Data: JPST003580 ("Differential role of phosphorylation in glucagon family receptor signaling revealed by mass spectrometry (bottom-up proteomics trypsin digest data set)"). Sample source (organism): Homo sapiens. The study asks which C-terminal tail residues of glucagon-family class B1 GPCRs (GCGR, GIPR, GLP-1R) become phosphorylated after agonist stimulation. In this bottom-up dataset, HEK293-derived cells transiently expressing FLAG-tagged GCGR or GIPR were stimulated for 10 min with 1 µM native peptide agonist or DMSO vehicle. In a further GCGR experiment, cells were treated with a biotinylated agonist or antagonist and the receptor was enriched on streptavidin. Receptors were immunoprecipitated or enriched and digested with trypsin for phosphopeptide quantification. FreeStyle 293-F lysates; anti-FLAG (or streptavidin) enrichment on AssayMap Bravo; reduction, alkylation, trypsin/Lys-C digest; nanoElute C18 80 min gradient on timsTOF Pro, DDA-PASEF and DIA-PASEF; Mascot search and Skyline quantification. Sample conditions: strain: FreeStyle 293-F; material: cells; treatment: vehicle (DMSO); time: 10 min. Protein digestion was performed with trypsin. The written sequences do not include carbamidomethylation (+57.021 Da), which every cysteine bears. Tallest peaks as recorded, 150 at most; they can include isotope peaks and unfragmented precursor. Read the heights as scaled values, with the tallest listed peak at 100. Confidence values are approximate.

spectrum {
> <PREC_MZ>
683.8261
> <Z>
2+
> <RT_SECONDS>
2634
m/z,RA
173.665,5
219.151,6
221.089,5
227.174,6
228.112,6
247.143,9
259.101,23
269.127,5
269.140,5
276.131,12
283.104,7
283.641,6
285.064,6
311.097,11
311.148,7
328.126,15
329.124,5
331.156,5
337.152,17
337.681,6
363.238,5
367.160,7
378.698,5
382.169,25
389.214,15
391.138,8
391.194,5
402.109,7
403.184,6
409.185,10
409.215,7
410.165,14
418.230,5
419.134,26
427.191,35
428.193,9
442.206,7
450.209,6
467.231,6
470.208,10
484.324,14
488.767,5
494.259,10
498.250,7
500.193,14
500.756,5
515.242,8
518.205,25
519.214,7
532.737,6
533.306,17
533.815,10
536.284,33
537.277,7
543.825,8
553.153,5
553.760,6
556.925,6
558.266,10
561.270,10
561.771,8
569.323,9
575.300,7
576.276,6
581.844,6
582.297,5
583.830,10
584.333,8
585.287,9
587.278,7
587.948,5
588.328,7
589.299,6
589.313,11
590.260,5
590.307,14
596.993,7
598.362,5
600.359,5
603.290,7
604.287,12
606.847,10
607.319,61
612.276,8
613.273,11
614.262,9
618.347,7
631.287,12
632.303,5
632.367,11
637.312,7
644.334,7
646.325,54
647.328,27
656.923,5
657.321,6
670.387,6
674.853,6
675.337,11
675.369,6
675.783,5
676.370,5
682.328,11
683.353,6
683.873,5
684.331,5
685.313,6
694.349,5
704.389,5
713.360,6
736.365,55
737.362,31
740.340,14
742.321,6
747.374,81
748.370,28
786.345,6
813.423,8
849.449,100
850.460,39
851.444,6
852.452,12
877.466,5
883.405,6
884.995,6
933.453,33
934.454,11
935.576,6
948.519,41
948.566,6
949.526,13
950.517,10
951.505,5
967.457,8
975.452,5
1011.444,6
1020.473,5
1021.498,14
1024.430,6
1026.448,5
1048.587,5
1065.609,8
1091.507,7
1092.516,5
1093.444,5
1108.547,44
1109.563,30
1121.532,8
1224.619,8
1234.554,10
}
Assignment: no peptide assigned
Precursor neutral mass: 1365.638 Da